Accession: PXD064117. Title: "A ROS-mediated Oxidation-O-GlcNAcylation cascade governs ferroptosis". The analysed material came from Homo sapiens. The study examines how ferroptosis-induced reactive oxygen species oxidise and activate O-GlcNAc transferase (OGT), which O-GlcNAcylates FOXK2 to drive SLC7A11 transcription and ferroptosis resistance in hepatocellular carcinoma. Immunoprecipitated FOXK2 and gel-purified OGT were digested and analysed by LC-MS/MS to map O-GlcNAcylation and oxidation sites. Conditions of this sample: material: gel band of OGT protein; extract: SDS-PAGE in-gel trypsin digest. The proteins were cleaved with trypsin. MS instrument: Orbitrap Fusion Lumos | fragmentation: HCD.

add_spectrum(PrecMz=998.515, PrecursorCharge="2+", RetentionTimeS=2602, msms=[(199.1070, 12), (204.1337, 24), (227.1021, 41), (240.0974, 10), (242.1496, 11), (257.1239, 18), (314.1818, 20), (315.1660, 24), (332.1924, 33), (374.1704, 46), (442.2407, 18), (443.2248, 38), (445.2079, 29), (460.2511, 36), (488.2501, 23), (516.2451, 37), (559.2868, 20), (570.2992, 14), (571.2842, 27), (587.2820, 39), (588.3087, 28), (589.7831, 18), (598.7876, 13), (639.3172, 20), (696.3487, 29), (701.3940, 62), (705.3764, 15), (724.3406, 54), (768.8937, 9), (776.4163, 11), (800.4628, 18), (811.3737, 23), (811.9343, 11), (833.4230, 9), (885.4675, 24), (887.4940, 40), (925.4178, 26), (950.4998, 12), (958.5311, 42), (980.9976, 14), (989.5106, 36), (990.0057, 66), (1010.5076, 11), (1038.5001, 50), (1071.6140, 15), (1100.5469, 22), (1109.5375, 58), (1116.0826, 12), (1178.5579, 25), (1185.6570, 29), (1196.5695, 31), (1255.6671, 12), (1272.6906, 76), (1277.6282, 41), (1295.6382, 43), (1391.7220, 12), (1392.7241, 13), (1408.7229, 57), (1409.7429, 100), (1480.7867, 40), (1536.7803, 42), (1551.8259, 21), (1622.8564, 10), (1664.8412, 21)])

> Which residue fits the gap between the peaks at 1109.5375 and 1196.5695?
The spacing comes out at 87.0320. That corresponds to serine (S), residue mass 87.0320.

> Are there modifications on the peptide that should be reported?
No, none to report.

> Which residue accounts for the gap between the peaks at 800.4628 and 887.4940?
The interval measures 87.0312 and matches serine (S), residue mass 87.0320.

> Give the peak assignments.
a2 (199.1070), y2 (204.1337), b2 (227.1021), int. LQ (242.1496), int. QQ (257.1239), y3-H2O (314.1818), y3-NH3 (315.1660), y3 (332.1924), b3 (374.1704), y4-H2O (442.2407), y4-NH3 (443.2248), b4 (445.2079), y4 (460.2511), a5 (488.2501), b5 (516.2451), a6 (559.2868), y5-NH3 (571.2842), b6 (587.2820), y5 (588.3087), b12-H2O++ (589.7831), b12++ (598.7876), b13-H2O++ (639.3172), b14-NH3++ (696.3487), y6 (701.3940), y13++ (705.3764), b7 (724.3406), b15++ (768.8937), y15++ (776.4163), y7 (800.4628), b8 (811.3737), y16++ (811.9343), y17++ (885.4675), y8 (887.4940), b9 (925.4178), y9 (958.5311), precursor-H2O++ (989.5106), precursor-NH3++ (990.0057), a10 (1010.5076), b10 (1038.5001), y10 (1071.6140), b11 (1109.5375), b12-H2O (1178.5579), y11 (1185.6570), b12 (1196.5695), y12-NH3 (1255.6671), y12 (1272.6906), b13-H2O (1277.6282), b13 (1295.6382), y13-NH3 (1392.7241), b14 (1408.7229), y13 (1409.7429), y14 (1480.7867), b15 (1536.7803), y15 (1551.8259), y16 (1622.8564), b16 (1664.8412)

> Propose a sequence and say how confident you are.
PEFAAAHSNLASVLQQQGK [very high]

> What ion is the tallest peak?
m/z 1409.7429 is labelled y13, which refers to the last 13 residues (HSNLASVLQQQGK), charge 1+.

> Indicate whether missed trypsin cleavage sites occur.
It has none.

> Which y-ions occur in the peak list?
y2, y3, y4, y5, y6, y7, y8, y9, y10, y11, y12, y13, y14, y15, y16 and y17.

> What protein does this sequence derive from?
UDP-N-acetylglucosamine--peptide N-acetylglucosaminyltransferase 110 kDa subunit (OGT, O15294), residues 358 to 376.